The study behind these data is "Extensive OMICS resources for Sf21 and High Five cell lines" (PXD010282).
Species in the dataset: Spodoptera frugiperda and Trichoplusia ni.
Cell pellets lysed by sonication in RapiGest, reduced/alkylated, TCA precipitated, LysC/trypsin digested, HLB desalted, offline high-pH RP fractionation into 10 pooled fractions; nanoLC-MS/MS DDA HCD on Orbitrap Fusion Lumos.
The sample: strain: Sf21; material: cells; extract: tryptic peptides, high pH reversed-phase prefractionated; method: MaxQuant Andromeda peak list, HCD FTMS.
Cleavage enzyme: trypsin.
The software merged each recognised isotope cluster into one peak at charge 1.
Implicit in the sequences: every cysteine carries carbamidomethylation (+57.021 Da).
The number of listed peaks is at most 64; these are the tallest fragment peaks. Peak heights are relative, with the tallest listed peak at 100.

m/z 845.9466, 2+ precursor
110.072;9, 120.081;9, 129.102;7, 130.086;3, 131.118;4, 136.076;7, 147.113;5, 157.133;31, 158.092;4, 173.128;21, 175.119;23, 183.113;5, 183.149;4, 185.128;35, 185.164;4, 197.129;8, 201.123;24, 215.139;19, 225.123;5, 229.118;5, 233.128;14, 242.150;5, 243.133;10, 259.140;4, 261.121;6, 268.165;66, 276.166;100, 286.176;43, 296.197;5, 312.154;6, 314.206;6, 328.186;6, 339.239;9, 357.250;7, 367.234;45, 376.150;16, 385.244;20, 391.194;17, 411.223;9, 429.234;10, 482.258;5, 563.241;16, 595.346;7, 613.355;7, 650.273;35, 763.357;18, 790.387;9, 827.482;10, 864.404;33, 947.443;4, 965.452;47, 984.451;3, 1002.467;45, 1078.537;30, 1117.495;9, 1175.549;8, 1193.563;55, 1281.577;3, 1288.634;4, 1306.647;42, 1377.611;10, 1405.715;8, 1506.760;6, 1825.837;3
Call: AITVIDLTTLSGDDTR (prob. 0.99)
Mods: none; Elemental formula: C71H123N19O28; Calculated monoisotopic mass: 1689.8785 Da; Mass error: +0.1 ppm; Share of listed intensity explained: 79%; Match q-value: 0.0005; Order not fixed by the main ion series: A1-I2, G12-D13
Assignments: a2 (157.133); y1-NH3 (158.092); internal TV-CO (173.128); y1 (175.119); internal TV-H2O (183.113); b2 (185.128); internal IT-H2O (197.129); internal TV (201.123); internal IT (215.139); internal ID (229.118); y2-NH3 (259.140); b3-H2O (268.165); y2 (276.166); b3 (286.176); internal ITV-H2O (296.197); internal ITV (314.206); internal VID (328.186); a4 (357.250); b4-H2O (367.234); b4 (385.244); y3 (391.194); internal TVID (429.234); y5 (563.241); b6-H2O (595.346); b6 (613.355); y6 (650.273); y7 (763.357); b8 (827.482); y8 (864.404); y9-H2O (947.443); y9 (965.452); y10 (1078.537); y11-H2O (1175.549); y11 (1193.563); y12-H2O (1288.634); y12 (1306.647); y13 (1405.715); y14 (1506.760)